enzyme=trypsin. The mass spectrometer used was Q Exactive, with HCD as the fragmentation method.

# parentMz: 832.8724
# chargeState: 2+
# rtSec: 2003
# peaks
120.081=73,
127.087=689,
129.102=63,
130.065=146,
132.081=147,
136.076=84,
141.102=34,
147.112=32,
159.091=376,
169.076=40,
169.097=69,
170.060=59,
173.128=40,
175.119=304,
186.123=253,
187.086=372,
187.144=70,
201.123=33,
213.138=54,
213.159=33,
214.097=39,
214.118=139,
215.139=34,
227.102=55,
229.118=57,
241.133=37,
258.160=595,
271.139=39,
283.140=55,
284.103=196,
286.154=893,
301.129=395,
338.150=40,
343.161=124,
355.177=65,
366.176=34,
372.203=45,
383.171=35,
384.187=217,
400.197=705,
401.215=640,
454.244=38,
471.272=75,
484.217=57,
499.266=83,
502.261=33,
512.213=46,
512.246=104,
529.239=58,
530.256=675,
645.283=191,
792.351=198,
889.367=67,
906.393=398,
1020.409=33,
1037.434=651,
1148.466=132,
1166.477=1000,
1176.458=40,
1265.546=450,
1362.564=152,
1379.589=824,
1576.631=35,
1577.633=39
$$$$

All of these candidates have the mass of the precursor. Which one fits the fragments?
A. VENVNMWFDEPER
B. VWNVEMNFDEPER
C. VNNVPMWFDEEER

Pick B, VWNVEMNFDEPER. Number of matched b and y ions: 7 for A, 13 for B and 2 for C.

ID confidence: 0.99
Fragment annotation:
  175.119 y1+
  401.215 y3+
  530.256 y4+
  645.283 y5+
  792.351 y6+
  906.393 y7+
  1037.434 y8+
  1166.477 y9+
  1265.546 y10+
  1379.589 y11+
  286.154 b2+
  400.197 b3+
  499.266 b4+
  384.187 y3-NH3+
  512.246 y4-H2O+
  889.367 y7-NH3+
  1020.409 y8-NH3+
  1148.466 y9-H2O+
  1362.564 y11-NH3+
  383.171 b3-NH3+
  258.160 a2+
  372.203 a3+
  471.272 a4+
  186.123 int(NV-CO)
  201.123 int(VE-CO)
  214.118 int(NV)
  227.102 int(EP)
  229.118 int(VE)
  301.129 int(WN)
  343.161 int(NVE)
  529.239 int(WNVE)
  120.081 imm F
  159.091 imm W